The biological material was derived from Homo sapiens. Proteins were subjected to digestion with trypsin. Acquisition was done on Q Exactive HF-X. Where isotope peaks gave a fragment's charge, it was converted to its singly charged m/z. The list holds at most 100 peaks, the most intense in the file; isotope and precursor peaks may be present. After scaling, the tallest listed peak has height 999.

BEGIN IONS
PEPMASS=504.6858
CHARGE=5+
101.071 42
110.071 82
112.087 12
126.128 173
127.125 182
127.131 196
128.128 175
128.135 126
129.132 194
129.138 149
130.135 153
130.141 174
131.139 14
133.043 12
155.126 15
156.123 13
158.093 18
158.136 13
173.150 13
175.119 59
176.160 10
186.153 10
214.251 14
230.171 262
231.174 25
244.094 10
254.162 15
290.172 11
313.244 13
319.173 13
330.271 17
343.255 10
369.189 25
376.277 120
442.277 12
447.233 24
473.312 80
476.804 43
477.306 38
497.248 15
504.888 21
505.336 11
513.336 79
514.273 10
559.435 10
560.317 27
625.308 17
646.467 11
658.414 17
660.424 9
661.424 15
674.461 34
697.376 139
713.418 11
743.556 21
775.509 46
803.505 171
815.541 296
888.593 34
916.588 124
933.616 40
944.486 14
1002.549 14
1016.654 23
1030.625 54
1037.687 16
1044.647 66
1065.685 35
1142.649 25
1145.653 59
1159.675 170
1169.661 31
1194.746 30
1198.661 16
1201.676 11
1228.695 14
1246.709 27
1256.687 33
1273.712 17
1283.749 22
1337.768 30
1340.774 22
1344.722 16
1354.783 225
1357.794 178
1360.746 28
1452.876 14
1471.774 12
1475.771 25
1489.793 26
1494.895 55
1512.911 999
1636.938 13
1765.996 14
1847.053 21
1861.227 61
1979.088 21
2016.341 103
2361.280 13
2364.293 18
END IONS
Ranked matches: {"(+229.16)-SK(+229.16)ELQDSQDK(+229.16)C(+57.02)HK(+229.16)": "99%"}
PTMs: a TMT 6/10/11-plex tag on the N-terminus, a TMT 6/10/11-plex tag on K2, a TMT 6/10/11-plex tag on K10, carbamidomethylation on C11 and a TMT 6/10/11-plex tag on K13
Molecular formula: C96[13C]16H187N25[15N]4O33S
Share of listed intensity explained: 51%
Source protein: Citron Rho-interacting kinase (CIT, O14578)
Species: Homo sapiens
Observed mass: 2518.393 Da
Ion assignments: 230.171 cleaved tag, 127.131 reporter ion, 129.132 reporter ion, 127.125 reporter ion, 128.128 reporter ion, 130.141 reporter ion, 126.128 reporter ion, 803.505 b3, 1159.675 b6, 130.135 reporter ion, 129.138 reporter ion, 128.135 reporter ion, 916.588 b4, 376.277 y1, 110.071 H immonium, 513.336 y2, 1044.647 b5, 1145.653 y5, 1030.625 y4, 775.509 a3, 101.071 Q immonium, 888.593 a4, 674.461 b2, 1256.687 y6-NH3, 1360.746 y7, 1246.709 b7, 1489.793 b9, 231.174 cleaved tag 13C, 1475.771 y8, 1142.649 b6-NH3, 1016.654 a5, 1847.053 b10, 1273.712 y6, 1228.695 b7-H2O, 131.139 reporter ion, 133.043 C(cam) immonium, 1471.774 b9-H2O, 646.467 a2